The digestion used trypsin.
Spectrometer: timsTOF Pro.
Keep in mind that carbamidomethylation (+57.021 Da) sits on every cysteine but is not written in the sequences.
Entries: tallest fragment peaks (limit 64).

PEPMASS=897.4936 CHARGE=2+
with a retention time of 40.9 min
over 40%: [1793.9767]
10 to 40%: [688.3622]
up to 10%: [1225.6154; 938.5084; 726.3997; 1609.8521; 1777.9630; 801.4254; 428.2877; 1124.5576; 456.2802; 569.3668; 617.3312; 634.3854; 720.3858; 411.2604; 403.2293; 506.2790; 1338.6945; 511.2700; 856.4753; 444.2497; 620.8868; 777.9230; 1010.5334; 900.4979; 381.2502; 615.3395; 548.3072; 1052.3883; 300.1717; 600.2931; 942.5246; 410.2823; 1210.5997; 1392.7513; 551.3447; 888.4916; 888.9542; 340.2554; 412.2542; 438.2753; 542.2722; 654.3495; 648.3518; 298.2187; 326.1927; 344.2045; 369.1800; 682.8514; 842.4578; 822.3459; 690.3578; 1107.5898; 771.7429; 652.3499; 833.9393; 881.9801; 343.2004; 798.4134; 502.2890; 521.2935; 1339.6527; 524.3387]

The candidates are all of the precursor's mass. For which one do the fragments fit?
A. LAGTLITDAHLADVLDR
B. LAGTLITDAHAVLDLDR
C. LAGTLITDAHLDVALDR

Choice A, LAGTLITDAHLADVLDR. The matched b and y ions number 14 for A, 11 for B and 12 for C.

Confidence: confident
Labelled peaks: 1793.9767 [parent+], 688.3622 [y6+], 1225.6154 [y11+], 938.5084 [y8+], 726.3997 [y13++], 1609.8521 [y15+], 801.4254 [b16-H2O++], 428.2877 [a5+], 1124.5576 [y10+], 456.2802 [b5+], 569.3668 [b6+], 617.3312 [y5+], 403.2293 [y3+], 1338.6945 [y12+], 856.4753 [b9+], 600.2931 [y5-NH3+], 551.3447 [b6-H2O+], 888.4916 [parent-H2O++], 438.2753 [b5-H2O+], 343.2004 [b4+], 502.2890 [y4+]